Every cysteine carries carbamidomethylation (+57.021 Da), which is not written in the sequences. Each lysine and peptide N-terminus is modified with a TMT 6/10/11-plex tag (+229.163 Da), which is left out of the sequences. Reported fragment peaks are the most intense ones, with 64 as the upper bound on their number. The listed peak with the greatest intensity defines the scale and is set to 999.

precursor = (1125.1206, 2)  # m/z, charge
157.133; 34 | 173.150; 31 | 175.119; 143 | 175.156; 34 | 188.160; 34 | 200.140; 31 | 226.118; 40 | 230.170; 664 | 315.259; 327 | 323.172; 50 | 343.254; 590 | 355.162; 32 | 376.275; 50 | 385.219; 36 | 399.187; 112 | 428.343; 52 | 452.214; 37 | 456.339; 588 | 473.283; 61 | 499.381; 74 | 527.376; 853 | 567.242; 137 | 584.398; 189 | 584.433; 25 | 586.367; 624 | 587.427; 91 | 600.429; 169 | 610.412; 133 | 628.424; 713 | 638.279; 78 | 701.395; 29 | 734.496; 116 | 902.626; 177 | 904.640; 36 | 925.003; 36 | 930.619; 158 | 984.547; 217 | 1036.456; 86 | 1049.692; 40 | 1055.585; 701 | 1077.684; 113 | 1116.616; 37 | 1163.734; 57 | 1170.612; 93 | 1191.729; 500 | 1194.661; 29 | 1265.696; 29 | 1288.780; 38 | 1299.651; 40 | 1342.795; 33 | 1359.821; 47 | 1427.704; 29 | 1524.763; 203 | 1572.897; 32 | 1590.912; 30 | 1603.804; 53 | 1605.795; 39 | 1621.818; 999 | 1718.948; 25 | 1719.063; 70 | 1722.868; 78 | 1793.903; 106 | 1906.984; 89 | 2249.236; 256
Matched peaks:
y1+ +R	175.119
y4+ +ANI	473.283
y5+ +I	586.367
y6+ +D	701.395
y9+ +PSV	984.547
y10+ +A	1055.585
y11+ +D	1170.612
y12+ +E	1299.651
y13+ +Q	1427.704
y14+ +P	1524.763
y15+ +P	1621.818
y16+ +T	1722.868
y17+ +A	1793.903
y18+ +L	1906.984
b1+ +I	343.254
b2+ +L	456.339
b3+ +A	527.376
b4+ +T	628.424
b9+	1194.661
b10+ +A	1265.696
y3-NH3+	385.219
y15-H2O+	1603.804
b4-H2O+	610.412
a1+	315.259
a2+	428.343
a3+	499.381
a4+	600.429
p-NH3++	1116.616
p+	2249.236
PQ internal	226.118
PPQ internal	323.172
PQE internal	355.162
PSVD internal	399.187
PPQE internal	452.214
PPQED internal	567.242
PPQEDA internal	638.279
whole tag	230.170
Possible peptides:
* ILATPPQEDAPSVDIANIR | 99%
Mods: only the fixed ones
Calculated mass: 2248.2266 Da
Mass error: +0.0 ppm
Share of listed intensity explained: 80%
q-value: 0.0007
Protein match: Transketolase (TKT, P29401)
Neutral mass: 2248.227 Da

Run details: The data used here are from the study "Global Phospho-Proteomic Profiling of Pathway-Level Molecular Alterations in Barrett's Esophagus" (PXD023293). The sample comes from Homo sapiens. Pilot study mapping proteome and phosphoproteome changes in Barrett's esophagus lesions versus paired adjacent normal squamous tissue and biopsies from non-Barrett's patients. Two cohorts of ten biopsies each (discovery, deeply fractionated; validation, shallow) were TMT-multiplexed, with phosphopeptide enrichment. Conditions of this sample: material: esophageal biopsy; multiplexed: Barrett's esophagus, paired adjacent normal and non-Barrett's control biopsies. The protease used was trypsin. The instrument used was Q Exactive HF-X. Peaks come from MaxQuant's processed lists, in which most multiply charged fragments are given as 1+.